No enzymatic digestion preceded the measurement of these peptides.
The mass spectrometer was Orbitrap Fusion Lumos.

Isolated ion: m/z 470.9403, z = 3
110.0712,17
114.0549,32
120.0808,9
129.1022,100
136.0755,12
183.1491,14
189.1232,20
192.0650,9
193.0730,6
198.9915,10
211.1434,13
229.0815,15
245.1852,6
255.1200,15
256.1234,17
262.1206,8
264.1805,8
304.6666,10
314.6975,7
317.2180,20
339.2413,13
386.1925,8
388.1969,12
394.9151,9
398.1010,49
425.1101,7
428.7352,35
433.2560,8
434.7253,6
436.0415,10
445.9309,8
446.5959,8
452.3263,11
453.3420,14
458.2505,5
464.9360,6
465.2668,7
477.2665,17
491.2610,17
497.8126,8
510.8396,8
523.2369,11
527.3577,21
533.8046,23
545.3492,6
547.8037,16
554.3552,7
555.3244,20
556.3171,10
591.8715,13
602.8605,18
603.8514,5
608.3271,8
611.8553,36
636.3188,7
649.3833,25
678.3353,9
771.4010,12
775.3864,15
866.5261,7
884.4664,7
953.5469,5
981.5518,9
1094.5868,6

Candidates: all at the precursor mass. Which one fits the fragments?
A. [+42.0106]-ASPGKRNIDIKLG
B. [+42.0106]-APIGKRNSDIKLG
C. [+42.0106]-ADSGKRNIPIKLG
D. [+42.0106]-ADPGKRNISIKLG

Option: C; peptide: [+42.0106]-ADSGKRNIPIKLG. Matched b and y ions by option: 8 for A, 8 for B, 14 for C and 10 for D.

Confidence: 99%
What each peak is: 114.0549 [b1], 189.1232 [y2], 229.0815 [b2], 264.1805 [y5++], 317.2180 [y3], 339.2413 [int(PIK)], 386.1925 [b7++], 394.9151 [y11+++], 433.2560 [y12+++], 452.3263 [int(IPIK)], 464.9360 [prec-H2O+++], 465.2668 [prec-NH3+++], 491.2610 [b9++], 527.3577 [y5], 547.8037 [b10++], 591.8715 [y11++], 611.8553 [b11++], 649.3833 [y12++], 884.4664 [b8], 1094.5868 [b10]